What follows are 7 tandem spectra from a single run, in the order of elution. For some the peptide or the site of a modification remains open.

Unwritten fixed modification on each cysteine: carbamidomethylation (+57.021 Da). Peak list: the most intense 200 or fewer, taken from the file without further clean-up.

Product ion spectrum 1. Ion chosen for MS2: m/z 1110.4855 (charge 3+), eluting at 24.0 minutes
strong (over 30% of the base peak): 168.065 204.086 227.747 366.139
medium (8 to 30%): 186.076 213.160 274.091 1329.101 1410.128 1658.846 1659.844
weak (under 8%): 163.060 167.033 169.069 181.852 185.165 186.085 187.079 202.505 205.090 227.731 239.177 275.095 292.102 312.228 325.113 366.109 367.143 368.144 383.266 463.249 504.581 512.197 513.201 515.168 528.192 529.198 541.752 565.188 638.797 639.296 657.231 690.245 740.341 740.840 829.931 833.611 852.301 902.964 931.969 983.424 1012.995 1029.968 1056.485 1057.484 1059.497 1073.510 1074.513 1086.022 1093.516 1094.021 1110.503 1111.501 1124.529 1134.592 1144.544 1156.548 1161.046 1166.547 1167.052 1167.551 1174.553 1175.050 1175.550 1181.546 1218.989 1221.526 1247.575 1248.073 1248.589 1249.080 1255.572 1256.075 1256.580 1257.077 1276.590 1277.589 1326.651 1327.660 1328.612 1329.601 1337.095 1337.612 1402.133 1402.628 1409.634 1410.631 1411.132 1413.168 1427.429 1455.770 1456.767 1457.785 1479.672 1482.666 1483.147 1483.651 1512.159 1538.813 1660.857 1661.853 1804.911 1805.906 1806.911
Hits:
- VLVAPPSEEANTTK carrying about 1874 Da of N-glycan of unsettled composition	90%
Explained peaks: oxonium HexNAc at 204.086, oxonium HexHexNAc at 366.139, oxonium HexNAc-2H2O at 168.065, oxonium HexNAc-H2O at 186.076, Y1+ M+1 at 1659.844, Y1+ at 1658.846, b2+ at 213.160, oxonium HexNAc M+1 at 205.090, Y1+Fuc+ M+1 at 1805.906, oxonium HexHexNAcFuc at 512.197, oxonium HexHexNAc M+1 at 367.143, b3+ at 312.228, oxonium Hex2HexNAc at 528.192, Y1+Fuc+ at 1804.911, Y1+ M+2 at 1660.857, a2+ at 185.165, y10+ at 1073.510, Y1+Fuc+ M+2 at 1806.911, Y0+ at 1455.770, Y0+ M+1 at 1456.767, Y5++ M+1 at 1175.050, oxonium HexNAc-2H2O M+1 at 169.069, b4+ at 383.266, Y4++ M+1 at 1094.021, oxonium HexNAc-H2O M+1 at 187.079, y10+ M+1 at 1074.513, oxonium Hex2HexNAc M+1 at 529.198, Y1++ at 829.931, int(AN) at 186.085, Y5++ at 1174.553, Y5++ M+2 at 1175.550, y10-NH3+ M+1 at 1057.484, Y1+ M+3 at 1661.853, oxonium HexHexNAcFuc M+1 at 513.201, y4+ at 463.249, Y4++ at 1093.516, Y1+Fuc++ at 902.964, y10-NH3+ at 1056.485, oxonium HexHexNAc M+2 at 368.144, y11+ at 1144.544

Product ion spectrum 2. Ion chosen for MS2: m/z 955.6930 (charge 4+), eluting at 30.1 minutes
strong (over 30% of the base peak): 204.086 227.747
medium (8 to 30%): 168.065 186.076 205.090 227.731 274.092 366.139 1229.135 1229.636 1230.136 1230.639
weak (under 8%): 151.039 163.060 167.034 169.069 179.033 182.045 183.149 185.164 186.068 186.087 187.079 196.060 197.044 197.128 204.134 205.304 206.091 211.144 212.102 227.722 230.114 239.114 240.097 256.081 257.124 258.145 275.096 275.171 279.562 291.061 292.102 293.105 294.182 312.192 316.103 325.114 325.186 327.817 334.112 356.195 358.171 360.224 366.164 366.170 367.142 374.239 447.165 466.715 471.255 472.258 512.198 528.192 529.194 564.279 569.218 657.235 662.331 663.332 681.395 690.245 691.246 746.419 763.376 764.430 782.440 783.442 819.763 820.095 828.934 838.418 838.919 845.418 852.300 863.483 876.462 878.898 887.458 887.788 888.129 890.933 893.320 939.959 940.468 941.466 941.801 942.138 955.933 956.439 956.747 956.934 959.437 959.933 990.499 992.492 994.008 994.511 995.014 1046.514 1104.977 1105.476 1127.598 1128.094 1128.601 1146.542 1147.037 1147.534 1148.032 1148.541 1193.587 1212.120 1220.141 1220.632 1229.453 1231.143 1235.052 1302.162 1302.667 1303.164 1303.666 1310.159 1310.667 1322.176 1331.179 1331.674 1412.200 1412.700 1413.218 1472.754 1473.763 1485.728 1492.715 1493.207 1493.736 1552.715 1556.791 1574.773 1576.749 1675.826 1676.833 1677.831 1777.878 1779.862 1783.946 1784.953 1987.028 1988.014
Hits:
- ITQQPLTPASQVNLTCQVQK with an N-glycan of about 1566 Da, composition not settled	90%
Explained peaks: oxonium HexNAc at 204.086, oxonium HexHexNAc at 366.139, Y1++ M+1 at 1229.636, oxonium HexNAc-2H2O at 168.065, oxonium HexNAc-H2O at 186.076, Y1++ M+2 at 1230.136, Y1++ at 1229.135, oxonium HexNAc M+1 at 205.090, Y1++ M+3 at 1230.639, oxonium Hex2HexNAc at 528.192, b7+ at 782.440, b4+ at 471.255, Y1+Fuc++ M+1 at 1302.667, oxonium HexHexNAc M+1 at 367.142, Y0++ M+1 at 1128.094, Y0++ at 1127.598, int(QQ) at 257.124, y6+ at 763.376, b7-H2O+ at 764.430, y13+ at 1472.754, oxonium HexNAc-2H2O M+1 at 169.069, Y1+Fuc++ M+2 at 1303.164, b7+ M+1 at 783.442, b3-H2O+ at 325.186, y5+ at 662.331, Y0++ M+2 at 1128.601, Y1+Fuc++ at 1302.162, oxonium HexHexNAcFuc at 512.198, int(TQQ) at 358.171, oxonium HexNAc M+2 at 206.091, oxonium Hex2HexNAc M+1 at 529.194, y13+ M+1 at 1473.763, Y3+++ M+2 at 942.138, int(PLT) at 312.192, oxonium HexNAc-H2O M+1 at 187.079, b6+ at 681.395, int(TQ) at 230.114, y2-NH3+ at 258.145, Y3+++ at 941.466, y7+ at 876.462, Y1+Fuc++ M+3 at 1303.666, y16+ at 1783.946, y14-NH3+ at 1556.791, y5+ M+1 at 663.332, Y3+++ M+1 at 941.801, Y4++ at 1492.715, Y4++ M+1 at 1493.207, y8+ at 990.499, y16+ M+1 at 1784.953, int(PL) at 211.144, int(PL-CO) at 183.149, int(PLT-H2O) at 294.182, b4+ M+1 at 472.258, int(TQ-H2O) at 212.102, int(QVQ) at 356.195

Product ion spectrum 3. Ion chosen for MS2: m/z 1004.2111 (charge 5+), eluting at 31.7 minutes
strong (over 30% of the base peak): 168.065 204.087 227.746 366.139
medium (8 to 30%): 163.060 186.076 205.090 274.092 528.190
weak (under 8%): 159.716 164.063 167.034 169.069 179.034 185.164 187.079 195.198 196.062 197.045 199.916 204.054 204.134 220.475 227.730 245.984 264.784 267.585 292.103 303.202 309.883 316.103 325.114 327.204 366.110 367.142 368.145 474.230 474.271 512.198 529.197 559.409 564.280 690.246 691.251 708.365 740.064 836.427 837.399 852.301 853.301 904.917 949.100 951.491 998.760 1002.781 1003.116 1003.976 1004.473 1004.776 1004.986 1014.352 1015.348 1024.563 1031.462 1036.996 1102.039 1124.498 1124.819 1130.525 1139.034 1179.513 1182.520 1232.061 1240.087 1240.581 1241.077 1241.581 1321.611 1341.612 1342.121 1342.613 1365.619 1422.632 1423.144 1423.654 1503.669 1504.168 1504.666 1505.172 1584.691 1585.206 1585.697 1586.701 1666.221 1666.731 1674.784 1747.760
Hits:
- VINFYAGANQSMNVTCVGK, glycosylated (about 2944 Da of glycan, composition uncertain)	90%
Explained peaks: oxonium HexNAc at 204.087, oxonium HexHexNAc at 366.139, oxonium HexNAc-2H2O at 168.065, oxonium HexNAc-H2O at 186.076, oxonium Hex2HexNAc at 528.190, oxonium NeuAc-H2O at 274.092, oxonium HexNAc M+1 at 205.090, Y2++ at 1240.087, Y2++ M+1 at 1240.581, oxonium HexHexNAc M+1 at 367.142, Y2++ M+2 at 1241.077, y2+ at 204.134, y5+ at 564.280, Y2++ M+3 at 1241.581, oxonium NeuAc at 292.103, oxonium HexNAc-2H2O M+1 at 169.069, oxonium HexHexNAcFuc at 512.198, oxonium HexHexNAc M+2 at 368.145, oxonium HexNAc-H2O M+1 at 187.079, b4+ at 474.271, oxonium Hex2HexNAc M+1 at 529.197, b3+ at 327.204, y3+ at 303.202, y13+ at 1365.619, a2+ at 185.164, b6+ at 708.365, b8+ at 836.427, Y0++ at 1036.996

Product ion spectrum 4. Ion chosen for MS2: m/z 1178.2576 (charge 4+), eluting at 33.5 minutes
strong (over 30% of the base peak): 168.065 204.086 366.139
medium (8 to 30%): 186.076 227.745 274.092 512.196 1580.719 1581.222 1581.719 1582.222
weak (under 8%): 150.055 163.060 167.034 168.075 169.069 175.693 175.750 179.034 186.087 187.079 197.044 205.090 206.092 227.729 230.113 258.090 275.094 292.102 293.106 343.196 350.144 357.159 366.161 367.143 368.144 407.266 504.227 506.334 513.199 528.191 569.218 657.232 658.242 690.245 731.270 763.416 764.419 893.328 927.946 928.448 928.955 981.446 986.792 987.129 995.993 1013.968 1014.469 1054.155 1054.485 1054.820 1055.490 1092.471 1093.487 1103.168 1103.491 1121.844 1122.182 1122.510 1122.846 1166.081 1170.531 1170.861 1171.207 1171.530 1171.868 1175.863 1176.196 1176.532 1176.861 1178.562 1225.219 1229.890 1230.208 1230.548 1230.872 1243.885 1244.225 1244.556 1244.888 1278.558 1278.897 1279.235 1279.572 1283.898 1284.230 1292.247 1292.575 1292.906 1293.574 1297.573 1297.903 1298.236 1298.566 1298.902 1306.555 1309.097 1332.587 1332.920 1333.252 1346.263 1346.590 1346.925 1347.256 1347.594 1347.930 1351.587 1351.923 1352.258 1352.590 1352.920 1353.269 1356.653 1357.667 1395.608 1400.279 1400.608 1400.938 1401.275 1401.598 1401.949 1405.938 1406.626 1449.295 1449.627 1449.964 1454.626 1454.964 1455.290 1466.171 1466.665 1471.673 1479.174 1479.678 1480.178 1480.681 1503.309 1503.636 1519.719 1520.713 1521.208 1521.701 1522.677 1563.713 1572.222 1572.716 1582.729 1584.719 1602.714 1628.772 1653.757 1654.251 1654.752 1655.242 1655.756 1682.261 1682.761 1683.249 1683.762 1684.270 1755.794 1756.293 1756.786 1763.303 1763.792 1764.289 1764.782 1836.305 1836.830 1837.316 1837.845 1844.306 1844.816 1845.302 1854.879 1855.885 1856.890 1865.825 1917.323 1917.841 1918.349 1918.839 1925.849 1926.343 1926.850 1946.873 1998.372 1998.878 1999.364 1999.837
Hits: no confident match

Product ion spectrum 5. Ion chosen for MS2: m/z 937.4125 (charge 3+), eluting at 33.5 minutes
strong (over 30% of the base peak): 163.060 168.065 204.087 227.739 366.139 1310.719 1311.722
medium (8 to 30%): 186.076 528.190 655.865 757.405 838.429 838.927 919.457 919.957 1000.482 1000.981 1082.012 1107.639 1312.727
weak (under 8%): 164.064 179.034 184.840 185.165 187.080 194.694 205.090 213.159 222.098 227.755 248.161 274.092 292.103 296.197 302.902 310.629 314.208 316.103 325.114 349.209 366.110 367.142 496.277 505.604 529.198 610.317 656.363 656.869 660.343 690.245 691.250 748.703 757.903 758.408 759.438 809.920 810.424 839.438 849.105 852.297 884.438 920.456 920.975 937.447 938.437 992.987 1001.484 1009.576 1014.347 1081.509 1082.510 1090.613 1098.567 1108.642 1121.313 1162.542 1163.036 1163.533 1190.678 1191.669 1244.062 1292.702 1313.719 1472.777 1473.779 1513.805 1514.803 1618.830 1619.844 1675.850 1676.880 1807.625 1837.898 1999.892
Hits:
- VLTLANFTTK plus an N-glycan near 1703 Da; its composition is open	90%
Explained peaks: oxonium HexNAc at 204.087, Y1+ at 1310.719, Y1+ M+1 at 1311.722, oxonium HexHexNAc at 366.139, oxonium HexNAc-2H2O at 168.065, oxonium HexNAc-H2O at 186.076, Y1+ M+2 at 1312.727, Y4++ at 919.457, Y5++ at 1000.482, Y4++ M+1 at 919.957, Y5++ M+1 at 1000.981, Y3++ at 838.429, Y0+ at 1107.639, Y1++ at 655.865, oxonium Hex2HexNAc at 528.190, Y2++ at 757.405, Y3++ M+1 at 838.927, oxonium HexNAc M+1 at 205.090, Y1++ M+1 at 656.363, Y5++ M+2 at 1001.484, Y2++ M+1 at 757.903, Y0+ M+1 at 1108.642, a2+ at 185.165, Y4++ M+2 at 920.456, oxonium HexHexNAc M+1 at 367.142, Y2+ at 1513.805, Y2++ M+2 at 758.408, b3+ at 314.208, Y2+ M+1 at 1514.803, Y4+ at 1837.898, y4+ at 496.277, Y1++ M+2 at 656.869, Y3+ at 1675.850, oxonium HexNAc-H2O M+1 at 187.080, Y1+ M+3 at 1313.719, y3+ at 349.209, b7+ at 759.438, b3-H2O+ at 296.197, oxonium Hex2HexNAc M+1 at 529.198, y2+ at 248.161, y5+ at 610.317, b2+ at 213.159

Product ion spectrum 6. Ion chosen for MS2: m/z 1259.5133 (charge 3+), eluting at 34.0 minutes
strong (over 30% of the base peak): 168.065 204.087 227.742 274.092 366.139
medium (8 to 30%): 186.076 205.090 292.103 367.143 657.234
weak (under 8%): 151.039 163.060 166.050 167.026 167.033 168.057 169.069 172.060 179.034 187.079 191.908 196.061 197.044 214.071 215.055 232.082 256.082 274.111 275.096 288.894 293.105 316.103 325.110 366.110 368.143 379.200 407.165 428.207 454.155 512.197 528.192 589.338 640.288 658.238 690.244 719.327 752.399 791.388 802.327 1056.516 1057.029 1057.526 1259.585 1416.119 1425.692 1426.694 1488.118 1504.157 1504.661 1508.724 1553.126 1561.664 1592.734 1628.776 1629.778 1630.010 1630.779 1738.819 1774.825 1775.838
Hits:
- N[Glycan:HexNAc4Hex5Fuc1NeuAc2]ESLETYPLTMK	90%
Backbone bonds with an ion: 3 of 11
Explained peaks: oxonium HexNAc at 204.087, oxonium HexHexNAc at 366.139, oxonium NeuAc-H2O at 274.092, oxonium HexNAc-2H2O at 168.065, oxonium HexNAc-H2O at 186.076, oxonium NeuAc at 292.103, oxonium HexHexNAcNeuAc at 657.234, oxonium HexHexNAc M+1 at 367.143, oxonium HexNAc M+1 at 205.090, Y1+ at 1628.776, Y1+ M+1 at 1629.778, oxonium NeuAc-H2O M+1 at 275.096, Y1+Fuc+ at 1774.825, y5+ at 589.338, oxonium Hex2HexNAc at 528.192, oxonium HexHexNAcNeuAc M+1 at 658.238, oxonium HexHexNAcFuc at 512.197, Y0+ at 1425.692, oxonium HexNAc-2H2O M+1 at 169.069, Y1+Fuc+ M+1 at 1775.838, oxonium HexNAc-H2O M+1 at 187.079, oxonium NeuAc M+1 at 293.105, Y0+ M+1 at 1426.694, oxonium HexHexNAc M+2 at 368.143, Y4+++ at 719.327, Y1+ M+2 at 1630.779, y6+ at 752.399, y3+ at 379.200

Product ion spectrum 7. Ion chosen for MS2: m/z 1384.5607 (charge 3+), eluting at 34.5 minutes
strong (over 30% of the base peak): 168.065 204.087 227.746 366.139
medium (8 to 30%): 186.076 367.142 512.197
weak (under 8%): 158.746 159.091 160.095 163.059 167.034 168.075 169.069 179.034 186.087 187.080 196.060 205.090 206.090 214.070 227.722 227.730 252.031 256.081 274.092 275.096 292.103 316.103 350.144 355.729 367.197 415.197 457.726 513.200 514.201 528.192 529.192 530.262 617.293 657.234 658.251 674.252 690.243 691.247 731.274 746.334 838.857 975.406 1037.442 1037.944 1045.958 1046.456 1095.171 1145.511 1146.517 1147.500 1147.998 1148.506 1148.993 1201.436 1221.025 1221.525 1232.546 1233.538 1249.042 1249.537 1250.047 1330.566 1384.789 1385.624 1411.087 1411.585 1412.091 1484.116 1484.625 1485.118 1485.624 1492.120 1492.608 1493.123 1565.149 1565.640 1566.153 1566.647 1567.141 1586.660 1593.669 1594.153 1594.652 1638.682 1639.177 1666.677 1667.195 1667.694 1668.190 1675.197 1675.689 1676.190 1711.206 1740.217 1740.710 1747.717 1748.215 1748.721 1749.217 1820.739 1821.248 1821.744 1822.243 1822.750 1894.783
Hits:
- LDWLGN[Glycan:HexNAc4Hex5Fuc1NeuAc1]CSGLNDESYGYK with an M+1 precursor	90%
Backbone bonds with an ion: 6 of 17
Explained peaks: oxonium HexNAc at 204.087, oxonium HexHexNAc at 366.139, oxonium HexNAc-2H2O at 168.065, oxonium HexNAc-H2O at 186.076, oxonium HexHexNAcFuc at 512.197, oxonium HexHexNAc M+1 at 367.142, oxonium HexNAc M+1 at 205.090, oxonium NeuAc-H2O at 274.092, oxonium Hex2HexNAc at 528.192, Y4++ M+1 at 1411.585, oxonium HexHexNAcFuc M+1 at 513.200, oxonium HexNAc-2H2O M+1 at 169.069, Y1++ M+1 at 1147.998, W immonium at 159.091, oxonium NeuAc at 292.103, Y1++ at 1147.500, Y4++ M+2 at 1412.091, Y5++ M+1 at 1492.608, y8+ at 975.406, Y1++ M+2 at 1148.506, y10+ at 1145.511, Y4++ at 1411.087, y5+ at 617.293, Y2++ M+1 at 1249.537, Y2++ at 1249.042, b3+ at 415.197, oxonium HexHexNAcNeuAc at 657.234, Y5++ at 1492.120, y3+ at 367.197, y10+ M+1 at 1146.517, Y2++ M+2 at 1250.047, oxonium HexNAc-H2O M+1 at 187.080, y4+ at 530.262, oxonium HexHexNAcFuc M+2 at 514.201, y15++ at 838.857, oxonium NeuAc-H2O M+1 at 275.096, oxonium Hex2HexNAc M+1 at 529.192, W immonium M+1 at 160.095

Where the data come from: Cleavage enzyme: trypsin. The experiment used HCD for fragmentation.